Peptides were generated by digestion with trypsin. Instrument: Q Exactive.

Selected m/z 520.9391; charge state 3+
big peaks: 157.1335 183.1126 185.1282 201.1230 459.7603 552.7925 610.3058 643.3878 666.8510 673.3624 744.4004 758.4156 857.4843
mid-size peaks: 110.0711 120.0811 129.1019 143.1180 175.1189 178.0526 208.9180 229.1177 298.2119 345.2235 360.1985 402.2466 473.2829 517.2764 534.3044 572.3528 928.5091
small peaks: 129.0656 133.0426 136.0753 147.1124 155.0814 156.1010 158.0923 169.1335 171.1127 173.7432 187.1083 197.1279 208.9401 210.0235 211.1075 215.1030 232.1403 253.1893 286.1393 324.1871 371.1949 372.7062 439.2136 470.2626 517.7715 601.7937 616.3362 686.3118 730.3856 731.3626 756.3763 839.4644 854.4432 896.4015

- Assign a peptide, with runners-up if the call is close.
  EVLDADDRIPYVR
How sure: 0.99

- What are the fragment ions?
  136.0753 imm(Y); 158.0923 y1-NH3+; 175.1189 y1+; 201.1230 a2+; 211.1075 b2-H2O+; 229.1177 b2+; 324.1871 b3-H2O+; 402.2466 y6++; 439.2136 b4-H2O+; 459.7603 y7++; 517.2764 y8++; 534.3044 y4+; 552.7925 y9++; 601.7937 y10-NH3++; 610.3058 y10++; 666.8510 y11++; 896.4015 b8-H2O+
Apparently also in the isolation window: LAVDAVLQGR [z=2] - 185.1282 b2+; 232.1403 y2+; 360.1985 y3+; 470.2626 b5+; 473.2829 y4+; 572.3528 y5+; 643.3878 y6+; 758.4156 y7+; 857.4843 y8+